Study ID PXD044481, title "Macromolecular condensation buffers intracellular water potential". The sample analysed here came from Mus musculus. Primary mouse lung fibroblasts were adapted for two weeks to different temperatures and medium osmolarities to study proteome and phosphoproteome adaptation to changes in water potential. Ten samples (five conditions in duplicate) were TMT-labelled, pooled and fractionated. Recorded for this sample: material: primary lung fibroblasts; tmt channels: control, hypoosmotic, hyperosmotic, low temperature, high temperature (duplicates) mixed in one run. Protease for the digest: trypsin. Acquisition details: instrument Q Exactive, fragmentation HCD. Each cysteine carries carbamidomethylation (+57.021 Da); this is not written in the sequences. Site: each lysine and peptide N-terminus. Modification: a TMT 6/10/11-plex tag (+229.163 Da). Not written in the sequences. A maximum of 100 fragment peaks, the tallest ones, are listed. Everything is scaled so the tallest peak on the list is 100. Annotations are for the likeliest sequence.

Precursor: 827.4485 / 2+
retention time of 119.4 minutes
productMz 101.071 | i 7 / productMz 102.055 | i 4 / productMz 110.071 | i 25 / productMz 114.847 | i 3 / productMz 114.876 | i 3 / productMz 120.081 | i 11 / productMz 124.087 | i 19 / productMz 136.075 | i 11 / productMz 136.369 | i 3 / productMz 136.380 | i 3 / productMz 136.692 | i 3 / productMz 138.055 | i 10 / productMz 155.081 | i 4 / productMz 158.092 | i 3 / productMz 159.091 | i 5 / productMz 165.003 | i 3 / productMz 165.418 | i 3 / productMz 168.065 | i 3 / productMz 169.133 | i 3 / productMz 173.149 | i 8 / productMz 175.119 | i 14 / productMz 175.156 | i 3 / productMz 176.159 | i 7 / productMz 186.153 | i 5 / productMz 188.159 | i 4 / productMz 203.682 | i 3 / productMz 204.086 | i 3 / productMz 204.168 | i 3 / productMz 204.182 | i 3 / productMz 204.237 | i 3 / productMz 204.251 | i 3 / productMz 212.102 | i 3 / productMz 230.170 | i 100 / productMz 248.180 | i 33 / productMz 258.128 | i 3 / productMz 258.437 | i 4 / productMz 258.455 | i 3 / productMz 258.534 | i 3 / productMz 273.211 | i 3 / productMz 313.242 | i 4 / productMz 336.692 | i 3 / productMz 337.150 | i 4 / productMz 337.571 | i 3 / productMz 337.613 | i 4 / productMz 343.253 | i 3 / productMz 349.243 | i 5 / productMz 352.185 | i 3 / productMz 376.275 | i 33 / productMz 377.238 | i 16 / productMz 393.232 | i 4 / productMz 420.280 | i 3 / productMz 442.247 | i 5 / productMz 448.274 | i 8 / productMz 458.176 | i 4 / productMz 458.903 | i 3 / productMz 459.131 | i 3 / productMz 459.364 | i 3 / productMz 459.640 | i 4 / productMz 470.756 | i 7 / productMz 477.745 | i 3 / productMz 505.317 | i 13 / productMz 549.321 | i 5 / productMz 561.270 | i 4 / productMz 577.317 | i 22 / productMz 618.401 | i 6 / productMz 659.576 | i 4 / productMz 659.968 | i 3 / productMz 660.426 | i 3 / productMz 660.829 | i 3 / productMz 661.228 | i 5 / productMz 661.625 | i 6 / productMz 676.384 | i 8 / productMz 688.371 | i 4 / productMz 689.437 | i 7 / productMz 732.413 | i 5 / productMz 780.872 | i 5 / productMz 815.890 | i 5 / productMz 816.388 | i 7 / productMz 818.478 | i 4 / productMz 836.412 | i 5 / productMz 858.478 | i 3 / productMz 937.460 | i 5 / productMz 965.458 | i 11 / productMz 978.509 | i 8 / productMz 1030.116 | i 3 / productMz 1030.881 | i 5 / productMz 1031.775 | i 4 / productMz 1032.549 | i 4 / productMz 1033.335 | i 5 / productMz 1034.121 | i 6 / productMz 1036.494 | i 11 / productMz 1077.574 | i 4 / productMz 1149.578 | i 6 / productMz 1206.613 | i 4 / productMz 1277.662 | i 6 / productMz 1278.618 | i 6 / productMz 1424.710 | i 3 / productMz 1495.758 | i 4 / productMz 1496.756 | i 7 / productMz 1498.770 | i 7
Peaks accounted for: y1 +K 376.275, y2 +E 505.317, y3 +L 618.401, y4 +A 689.437, y5 +E 818.478, y6 +C 978.509, y7 +V 1077.574, y8 +E 1206.613, y9 +A 1277.662, b1 +F 377.238, b2 +A 448.274, b3 +E 577.317, b4 +V 676.384, b5 +C 836.412, b6 +E 965.458, b7 +A 1036.494, b8 +L 1149.578, b9 +E 1278.618, a1 349.243, a2 420.280, a3 549.321, a6 937.460, immonium E 102.055, immonium F 120.081, whole tag 230.170
Peptide call: FAEVCEALEK
Reliability: 99%
Lower-ranked matches: none found
Modified residues: only the fixed ones; Monoisotopic mass: 1652.8849 Da; Precursor error: -1.5 ppm; Bonds covered: 9 of 9; Protein: Prolyl 3-hydroxylase OGFOD1 (Ogfod1, Q3U0K8); Location: 304-313; Measured neutral mass: 1652.882 Da